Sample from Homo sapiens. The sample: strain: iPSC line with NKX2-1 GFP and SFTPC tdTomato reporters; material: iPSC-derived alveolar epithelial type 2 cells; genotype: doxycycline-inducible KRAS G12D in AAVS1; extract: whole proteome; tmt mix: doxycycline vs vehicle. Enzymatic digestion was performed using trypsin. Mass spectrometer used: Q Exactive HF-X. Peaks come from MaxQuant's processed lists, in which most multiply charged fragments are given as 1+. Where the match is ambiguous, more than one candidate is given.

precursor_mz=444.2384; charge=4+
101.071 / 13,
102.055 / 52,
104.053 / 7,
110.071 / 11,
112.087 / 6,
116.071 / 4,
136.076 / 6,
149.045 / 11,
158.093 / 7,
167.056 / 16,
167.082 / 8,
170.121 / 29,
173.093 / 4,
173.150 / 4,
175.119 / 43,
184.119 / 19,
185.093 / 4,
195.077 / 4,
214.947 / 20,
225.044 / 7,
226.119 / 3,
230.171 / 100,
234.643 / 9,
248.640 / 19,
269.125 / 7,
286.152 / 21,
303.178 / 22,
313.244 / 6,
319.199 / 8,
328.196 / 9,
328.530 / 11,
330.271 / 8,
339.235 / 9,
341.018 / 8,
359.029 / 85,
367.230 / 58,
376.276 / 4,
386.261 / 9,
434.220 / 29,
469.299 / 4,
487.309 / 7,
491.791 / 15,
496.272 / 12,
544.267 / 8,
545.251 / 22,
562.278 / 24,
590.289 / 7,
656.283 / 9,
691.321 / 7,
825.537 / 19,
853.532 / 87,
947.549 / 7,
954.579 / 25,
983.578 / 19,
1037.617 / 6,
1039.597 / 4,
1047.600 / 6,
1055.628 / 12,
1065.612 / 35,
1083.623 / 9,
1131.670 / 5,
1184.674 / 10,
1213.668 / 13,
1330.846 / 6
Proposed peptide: (+229.16)-HEK(+229.16)ETEQMQR (firm, 99%)
Mods: a TMT 6/10/11-plex tag on the N-terminus and a TMT 6/10/11-plex tag on K3; Calculated mass: 1772.9245 Da; Explained intensity: 64%; Cleavages seen: 9 of 9; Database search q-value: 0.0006; Neutral mass: 1772.924 Da; Order taken from the database: none
Fragment ions: 175.119 is y1 +R, 303.178 is y2 +Q, 434.220 is y3 +M, 562.278 is y4 +Q, 691.321 is y5 +E, 367.230 is b1 +(+229.16)-H, 184.119 is b1²⁺, 496.272 is b2 +E, 248.640 is b2²⁺, 853.532 is b3 +K(+229.16), 491.791 is b4²⁺ +E, 328.196 is b4³⁺, 1083.623 is b5 +T, 158.093 is y1-NH3, 286.152 is y2-NH3, 544.267 is y4-H2O, 545.251 is y4-NH3, 1065.612 is b5-H2O, 339.235 is a1, 825.537 is a3, 1055.628 is a5, 469.299 is EK(+229.16)-H2O internal, 487.309 is EK(+229.16) internal, 101.071 is Q immonium, 102.055 is E immonium, 104.053 is M immonium, 110.071 is H immonium, 112.087 is R-NH3 immonium, 230.171 is cleaved tag